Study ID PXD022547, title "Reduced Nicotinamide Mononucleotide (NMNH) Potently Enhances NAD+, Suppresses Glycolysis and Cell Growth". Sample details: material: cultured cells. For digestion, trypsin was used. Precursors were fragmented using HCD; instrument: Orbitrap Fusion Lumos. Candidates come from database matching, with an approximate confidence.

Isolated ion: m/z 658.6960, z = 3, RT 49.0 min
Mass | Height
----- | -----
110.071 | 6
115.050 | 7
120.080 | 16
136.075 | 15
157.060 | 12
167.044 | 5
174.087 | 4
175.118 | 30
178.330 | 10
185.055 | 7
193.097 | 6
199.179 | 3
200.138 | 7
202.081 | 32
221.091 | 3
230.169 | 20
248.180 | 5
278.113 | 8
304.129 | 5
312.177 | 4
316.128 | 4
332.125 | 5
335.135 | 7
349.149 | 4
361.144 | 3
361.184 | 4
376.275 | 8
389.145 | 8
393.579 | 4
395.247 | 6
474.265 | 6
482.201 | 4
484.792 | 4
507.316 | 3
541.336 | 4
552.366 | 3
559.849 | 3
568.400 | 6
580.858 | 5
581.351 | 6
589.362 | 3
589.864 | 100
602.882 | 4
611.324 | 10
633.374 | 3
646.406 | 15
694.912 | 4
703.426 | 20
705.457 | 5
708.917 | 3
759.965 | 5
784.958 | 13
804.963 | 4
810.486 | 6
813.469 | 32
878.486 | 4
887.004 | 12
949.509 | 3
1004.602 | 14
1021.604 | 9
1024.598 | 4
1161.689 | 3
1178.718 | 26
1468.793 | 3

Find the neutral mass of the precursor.
1973.066 Da, from (m/z − 1.00728) × 3.

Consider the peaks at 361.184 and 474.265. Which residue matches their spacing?
It works out to 113.081, which fits leucine or isoleucine (L/I) (residue mass 113.084).

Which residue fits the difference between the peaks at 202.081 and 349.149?
The separation is 147.068, consistent with phenylalanine (F) at residue mass 147.068.

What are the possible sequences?
SNFGYNIPLK(tmt)HLADR
Confidence in the match: 99%

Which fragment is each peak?
H immonium 110.071
F immonium 120.080
Y immonium 136.075
a2 174.087
y1 175.118
b2-NH3 185.055
GY-CO internal 193.097
b2 202.081
GY internal 221.091
intact tag 230.169
YN internal 278.113
b3-NH3 332.125
GYN internal 335.135
b3 349.149
y3 361.184
b4-NH3 389.145
y4 474.265
NFGY internal 482.201
y6(2+) 484.792
y7(2+) 541.336
PLK(tmt) internal 568.400
y8-H2O(2+) 580.858
y8-NH3(2+) 581.351
y8(2+) 589.864
y5 611.324
y9(2+) 646.406
y10-NH3(2+) 694.912
y10(2+) 703.426
PLK(tmt)H internal 705.457
y11(2+) 784.958
y12(2+) 813.469
y13-NH3(2+) 878.486
y13(2+) 887.004
y8-NH3 1161.689
y8 1178.718

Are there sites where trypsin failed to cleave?
The chain stayed uncut after K10, which makes 1.

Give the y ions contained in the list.
y1, y3, y4, y5, y6, y7, y8, y9, y10, y11, y12 and y13.

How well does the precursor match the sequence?
Calc. m/z 658.6968, error -1.2 ppm.